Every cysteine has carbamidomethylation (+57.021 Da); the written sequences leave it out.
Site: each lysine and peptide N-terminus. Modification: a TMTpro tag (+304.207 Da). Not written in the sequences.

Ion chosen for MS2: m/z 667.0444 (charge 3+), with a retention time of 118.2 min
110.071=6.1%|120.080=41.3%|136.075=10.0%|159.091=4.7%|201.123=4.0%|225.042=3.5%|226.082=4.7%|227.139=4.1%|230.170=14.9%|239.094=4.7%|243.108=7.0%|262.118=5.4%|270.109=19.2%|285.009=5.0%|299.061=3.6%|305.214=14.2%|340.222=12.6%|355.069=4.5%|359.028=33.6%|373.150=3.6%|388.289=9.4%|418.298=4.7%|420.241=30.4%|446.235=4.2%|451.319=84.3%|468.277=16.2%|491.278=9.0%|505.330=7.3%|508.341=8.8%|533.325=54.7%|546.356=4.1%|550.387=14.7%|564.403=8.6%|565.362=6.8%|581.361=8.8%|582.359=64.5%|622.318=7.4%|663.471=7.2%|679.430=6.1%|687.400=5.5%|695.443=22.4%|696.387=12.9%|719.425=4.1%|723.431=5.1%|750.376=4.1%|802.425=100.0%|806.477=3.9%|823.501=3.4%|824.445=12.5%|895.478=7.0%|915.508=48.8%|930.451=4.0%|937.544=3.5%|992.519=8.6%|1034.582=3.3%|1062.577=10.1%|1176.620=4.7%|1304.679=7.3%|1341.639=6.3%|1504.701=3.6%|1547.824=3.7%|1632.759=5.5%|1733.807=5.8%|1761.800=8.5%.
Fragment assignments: 802.425 [b5+] | 451.319 [y1+] | 582.359 [y2+] | 533.325 [b2+] | 915.508 [b6+] | 120.080 [imm. F] | 420.241 [b1+] | 695.443 [y3+] | 270.109 [internal-PGD] | 305.214 [intact tag] | 1062.577 [b7+] | 1304.679 [b9+] | 505.330 [a2+] | 243.108 [internal-NQ] | 687.400 [b4+] | 262.118 [internal-FN] | 1176.620 [b8+] | 806.477 [y4-NH3+] | 937.544 [y5+] | 823.501 [y4+] | 1034.582 [a7+]
Peptide call: DLPGDLFNQLMK (very high, 99%)
Modified residues: only the fixed ones; Elemental formula: C78[13C]14H149N17[15N]4O25S; Precursor error: +0.4 ppm; Explained intensity: 62%; Cleavages seen: 10 of 11; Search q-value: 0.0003; Order not fixed by the main ion series: P3-G4

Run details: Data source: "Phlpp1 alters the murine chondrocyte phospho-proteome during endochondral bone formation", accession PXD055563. The specimen is from Mus musculus. Sample details: material: chondrocytes; extract: total protein (unenriched); fraction: 01. Cleaved with trypsin. Instrument of acquisition: Orbitrap Fusion Lumos.